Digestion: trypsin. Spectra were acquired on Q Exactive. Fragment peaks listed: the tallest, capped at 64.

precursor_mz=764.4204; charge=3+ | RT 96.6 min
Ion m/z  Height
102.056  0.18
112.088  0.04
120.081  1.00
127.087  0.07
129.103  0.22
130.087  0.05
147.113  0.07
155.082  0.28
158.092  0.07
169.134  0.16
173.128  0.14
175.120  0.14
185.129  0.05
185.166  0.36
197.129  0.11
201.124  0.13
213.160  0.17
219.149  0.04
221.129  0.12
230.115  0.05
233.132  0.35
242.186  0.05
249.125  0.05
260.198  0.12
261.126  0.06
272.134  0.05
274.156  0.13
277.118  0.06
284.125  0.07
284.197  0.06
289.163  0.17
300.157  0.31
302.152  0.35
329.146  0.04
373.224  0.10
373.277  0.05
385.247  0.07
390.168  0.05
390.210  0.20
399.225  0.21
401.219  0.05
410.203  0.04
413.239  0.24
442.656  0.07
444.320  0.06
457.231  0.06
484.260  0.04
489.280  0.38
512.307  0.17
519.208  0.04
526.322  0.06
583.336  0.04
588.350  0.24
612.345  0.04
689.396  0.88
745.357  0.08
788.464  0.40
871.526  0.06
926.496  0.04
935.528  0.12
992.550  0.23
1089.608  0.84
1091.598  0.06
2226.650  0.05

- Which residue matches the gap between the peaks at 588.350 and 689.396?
  Gap 101.046: threonine (T), residue mass 101.048.

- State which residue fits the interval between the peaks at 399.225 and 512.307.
  The interval measures 113.082 and matches leucine or isoleucine (L/I), residue mass 113.084.

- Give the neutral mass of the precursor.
  2290.239 Da, calculated as (m/z − 1.00728) × 3.

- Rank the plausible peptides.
  1. VIADLIAETFEPGFVTVVTGGR (secure, 99%)

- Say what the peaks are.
  120.081 is imm(F), 689.396 is y7, 1089.608 is y11, 788.464 is y8, 489.280 is y5, 185.166 is a2, 302.152 is int(PGF), 300.157 is int(IAD), 155.082 is int(PG), 413.239 is int(IADL), 588.350 is y6, 992.550 is y10, 399.225 is b4, 390.210 is y4, 102.056 is imm(E), 512.307 is b5, 289.163 is y3, 213.160 is b2, 175.120 is y1, 173.128 is int(VT-CO), 201.124 is int(VT), 221.129 is int(TF-CO), 935.528 is y9, 284.125 is int(EPG), 158.092 is y1-NH3, 127.087 is int(PG-CO), 284.197 is b3, 277.118 is int(FE), 185.129 is int(IA), 249.125 is int(TF), 272.134 is y3-NH3, 401.219 is int(PGFV), 112.088 is imm(R-NH3)

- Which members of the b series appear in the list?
  b2, b3, b4 and b5.